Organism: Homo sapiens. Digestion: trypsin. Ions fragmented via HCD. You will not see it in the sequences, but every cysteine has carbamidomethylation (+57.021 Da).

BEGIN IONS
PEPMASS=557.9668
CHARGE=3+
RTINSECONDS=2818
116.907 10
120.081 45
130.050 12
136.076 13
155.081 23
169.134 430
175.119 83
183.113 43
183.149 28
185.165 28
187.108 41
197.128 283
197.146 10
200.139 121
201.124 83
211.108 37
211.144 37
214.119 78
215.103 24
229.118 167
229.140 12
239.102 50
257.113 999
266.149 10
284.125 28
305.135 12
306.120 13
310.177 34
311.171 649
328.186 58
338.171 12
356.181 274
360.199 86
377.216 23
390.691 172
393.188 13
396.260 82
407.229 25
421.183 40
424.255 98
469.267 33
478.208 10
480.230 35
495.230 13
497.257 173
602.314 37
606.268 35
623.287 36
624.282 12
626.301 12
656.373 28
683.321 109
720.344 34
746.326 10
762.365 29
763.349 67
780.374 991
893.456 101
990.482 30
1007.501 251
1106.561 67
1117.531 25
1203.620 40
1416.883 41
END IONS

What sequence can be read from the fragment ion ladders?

A precursor at m/z 557.9668 with charge 3+ means a neutral mass of 1670.879 Da.

y ladder from the C-terminus, baseline water + proton = 19.018:
y1 175.119: +156.101 = R
y3 360.199: +185.080 = a mass that would fit A + N, or G + Q
y4 497.257: +137.058 = H
y5 626.301: +129.044 = E
y6 683.321: +57.020 = G
y7 780.374: +97.053 = P
y8 893.456: +113.082 = L/I
y9 1007.501: +114.045 = N
y10 1106.561: +99.060 = V
y11 1203.620: +97.059 = P
How far from the last y ion to MH+? 468.27 = residues left unassigned

Beginning at a proton (1.007), read the b ions from the N-terminus:
b2 257.113: +256.106 = perhaps Q + Q
b3 356.181: +99.068 = V
b4 469.267: +113.086 = L/I

Putting the steps together: [gap 256.106]VLPVNLPGEH[gap 185.080]R. This is not a full sequence. Mass does not tell L from I, so L stands for either.

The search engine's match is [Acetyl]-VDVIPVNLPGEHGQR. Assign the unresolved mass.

256.106 = [Acetyl]-VD (calculated 256.106)
185.080 = GQ (calculated 185.080)
The peptide's calculated mass is 1670.874 Da.

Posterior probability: 99%
Identified fragments:
* 175.119 = y1
* 360.199 = y3
* 497.257 = y4
* 626.301 = y5
* 683.321 = y6
* 780.374 = y7
* 390.691 = y7^2+
* 893.456 = y8
* 1007.501 = y9
* 1106.561 = y10
* 1203.620 = y11
* 602.314 = y11^2+
* 257.113 = b2
* 356.181 = b3
* 469.267 = b4
* 480.230 = y4-17
* 762.365 = y7-18
* 763.349 = y7-17
* 990.482 = y9-17
* 239.102 = b2-18
* 338.171 = b3-18
* 229.118 = a2
* 328.186 = a3
* 155.081 = int PG
* 169.134 = int PV-28
* 183.149 = int IP-28
* 187.108 = int DV-28
* 197.128 = int PV
* 211.144 = int IP
* 214.119 = int VN
* 215.103 = int DV
* 284.125 = int PGE
* 311.171 = int PVN
* 421.183 = int PGEH
* 424.255 = int IPVN